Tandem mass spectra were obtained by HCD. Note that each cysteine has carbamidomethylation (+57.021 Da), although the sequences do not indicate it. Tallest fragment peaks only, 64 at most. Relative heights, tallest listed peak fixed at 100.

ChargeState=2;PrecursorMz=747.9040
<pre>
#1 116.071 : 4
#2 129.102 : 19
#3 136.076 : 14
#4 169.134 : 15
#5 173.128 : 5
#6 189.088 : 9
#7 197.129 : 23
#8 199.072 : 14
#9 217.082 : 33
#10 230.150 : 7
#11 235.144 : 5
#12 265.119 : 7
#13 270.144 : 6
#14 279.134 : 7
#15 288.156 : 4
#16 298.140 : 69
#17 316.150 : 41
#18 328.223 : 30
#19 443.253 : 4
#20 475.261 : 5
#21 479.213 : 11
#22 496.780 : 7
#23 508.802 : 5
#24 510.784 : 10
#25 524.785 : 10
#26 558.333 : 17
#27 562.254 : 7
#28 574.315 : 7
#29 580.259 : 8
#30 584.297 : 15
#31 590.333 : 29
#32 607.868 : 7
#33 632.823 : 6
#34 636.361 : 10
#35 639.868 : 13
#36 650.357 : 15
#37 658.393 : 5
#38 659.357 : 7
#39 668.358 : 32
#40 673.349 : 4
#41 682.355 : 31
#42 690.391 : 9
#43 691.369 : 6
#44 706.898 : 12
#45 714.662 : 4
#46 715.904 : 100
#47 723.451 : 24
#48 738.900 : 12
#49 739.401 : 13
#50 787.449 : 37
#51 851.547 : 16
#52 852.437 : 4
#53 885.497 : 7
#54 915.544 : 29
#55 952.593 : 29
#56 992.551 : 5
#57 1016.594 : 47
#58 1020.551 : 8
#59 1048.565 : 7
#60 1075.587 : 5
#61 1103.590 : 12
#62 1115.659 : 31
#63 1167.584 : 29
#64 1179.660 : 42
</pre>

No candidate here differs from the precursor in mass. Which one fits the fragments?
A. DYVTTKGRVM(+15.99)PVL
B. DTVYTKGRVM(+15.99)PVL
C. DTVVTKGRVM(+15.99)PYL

B, i.e. DTVYTKGRVM(+15.99)PVL. The b and y ions that match come to 15 for A, 20 for B and 8 for C.

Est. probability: 0.99
Ions assigned:
ion	m/z
y3	328.223
y4	475.261
y7	787.449
y8	915.544
y9	1016.594
y9^2+	508.802
y10	1179.660
y10^2+	590.333
y11^2+	639.868
y12^2+	690.391
b2	217.082
b3	316.150
b4	479.213
b5	580.259
b9	1020.551
b9^2+	510.784
b10	1167.584
b10^2+	584.297
b11^2+	632.823
b12^2+	682.355
y7-CH4SO	723.451
y8-CH4SO	851.547
y9-CH4SO	952.593
y10-CH4SO	1115.659
y10-CH4SO^2+	558.333
y11-CH4SO^2+	607.868
y12-CH4SO^2+	658.393
b2-H2O	199.072
b3-H2O	298.140
b5-H2O	562.254
b10-CH4SO	1103.590
b12-H2O^2+	673.349
a2	189.088
a3	288.156
a9	992.551
p-CH4SO^2+	715.904
p-H2O^2+	738.900
p-NH3^2+	739.401
int PV-CO	169.134
int PV	197.129
int TK	230.150
int YT	265.119
Imm-Y	136.076